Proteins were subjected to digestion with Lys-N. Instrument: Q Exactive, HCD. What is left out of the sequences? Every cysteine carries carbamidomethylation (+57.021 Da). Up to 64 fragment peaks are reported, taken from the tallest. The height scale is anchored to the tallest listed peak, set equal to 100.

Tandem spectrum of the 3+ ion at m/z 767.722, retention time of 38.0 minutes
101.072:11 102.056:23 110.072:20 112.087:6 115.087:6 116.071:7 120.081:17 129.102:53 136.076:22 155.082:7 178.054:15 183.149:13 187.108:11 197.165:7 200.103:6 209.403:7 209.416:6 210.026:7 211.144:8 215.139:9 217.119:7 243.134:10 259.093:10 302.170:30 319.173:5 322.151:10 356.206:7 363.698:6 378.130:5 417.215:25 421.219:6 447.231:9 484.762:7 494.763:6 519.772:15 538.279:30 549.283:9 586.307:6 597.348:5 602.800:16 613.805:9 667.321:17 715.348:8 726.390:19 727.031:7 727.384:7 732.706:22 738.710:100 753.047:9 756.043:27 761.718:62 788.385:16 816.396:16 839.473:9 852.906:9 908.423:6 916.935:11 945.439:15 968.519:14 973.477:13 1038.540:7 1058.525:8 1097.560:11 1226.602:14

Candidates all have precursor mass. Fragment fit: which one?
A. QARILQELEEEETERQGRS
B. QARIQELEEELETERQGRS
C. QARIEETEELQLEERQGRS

Final answer: B, QARIQELEEELETERQGRS.

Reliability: very high
Assigned peaks:
ion	m/z
a1	101.072
imm E	102.056
imm R-NH3	112.087
b2	200.103
EL-CO internal	215.139
EL internal	243.134
EE internal	259.093
y5 2+	302.170
y3	319.173
b3	356.206
b6 2+	363.698
y7 2+	417.215
y4	447.231
b8 2+	484.762
y9 2+	538.279
b9 2+	549.283
y5-NH3	586.307
b5	597.348
y10 2+	602.800
b10 2+	613.805
y11 2+	667.321
y6-NH3	715.348
b6	726.390
precursor-H2O 3+	761.718
y13 2+	788.385
y7-NH3	816.396
b7	839.473
y14 2+	852.906
y15-NH3 2+	908.423
y15 2+	916.935
y8-NH3	945.439
b8	968.519
y16 2+	973.477
y9-NH3	1058.525
b9	1097.560
b10	1226.602